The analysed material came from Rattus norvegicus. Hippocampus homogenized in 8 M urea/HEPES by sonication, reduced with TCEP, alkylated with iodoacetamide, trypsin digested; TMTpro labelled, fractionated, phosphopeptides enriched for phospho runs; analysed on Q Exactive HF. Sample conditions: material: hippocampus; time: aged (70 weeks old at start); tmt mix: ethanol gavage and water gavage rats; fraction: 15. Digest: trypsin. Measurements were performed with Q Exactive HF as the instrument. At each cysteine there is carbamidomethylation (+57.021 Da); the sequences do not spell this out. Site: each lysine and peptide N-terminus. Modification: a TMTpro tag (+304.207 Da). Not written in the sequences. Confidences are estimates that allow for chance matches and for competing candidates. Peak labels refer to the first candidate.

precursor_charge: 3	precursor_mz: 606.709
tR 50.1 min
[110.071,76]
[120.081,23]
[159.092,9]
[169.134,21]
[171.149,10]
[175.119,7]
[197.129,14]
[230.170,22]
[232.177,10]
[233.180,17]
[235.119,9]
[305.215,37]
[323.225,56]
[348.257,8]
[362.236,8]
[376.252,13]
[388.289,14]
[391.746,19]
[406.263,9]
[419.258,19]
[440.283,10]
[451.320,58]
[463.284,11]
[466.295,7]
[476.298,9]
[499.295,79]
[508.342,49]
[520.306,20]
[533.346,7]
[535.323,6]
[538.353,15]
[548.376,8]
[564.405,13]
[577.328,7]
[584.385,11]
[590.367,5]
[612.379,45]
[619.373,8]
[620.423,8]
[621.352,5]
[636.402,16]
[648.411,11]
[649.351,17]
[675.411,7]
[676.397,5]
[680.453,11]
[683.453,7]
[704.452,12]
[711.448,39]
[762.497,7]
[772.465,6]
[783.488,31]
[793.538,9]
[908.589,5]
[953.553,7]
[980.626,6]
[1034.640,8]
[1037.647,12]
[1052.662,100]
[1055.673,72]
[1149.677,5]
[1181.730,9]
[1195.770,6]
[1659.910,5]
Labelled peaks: 451.320 y1 +K, 508.342 y2 +G, 636.402 y3 +Q, 362.236 b1 +G, 499.295 b2 +H, 612.379 b3 +I, 711.448 b4 +V, 391.746 b5^2 +A, 535.323 b8^2 +ISS, 619.373 y3-NH3, 584.385 a3, 683.453 a4, 110.071 immonium H, 305.215 intact tag
Sequences that fit:
1) GHIVAISSIQGK: almost certain, 99%
Modified residues: only the fixed ones | Molecular formula: C69[13C]14H142N18[15N]4O22 | Calculated mass: 1817.1020 Da | Intensity explained: 38% | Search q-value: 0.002 | Species: Rattus norvegicus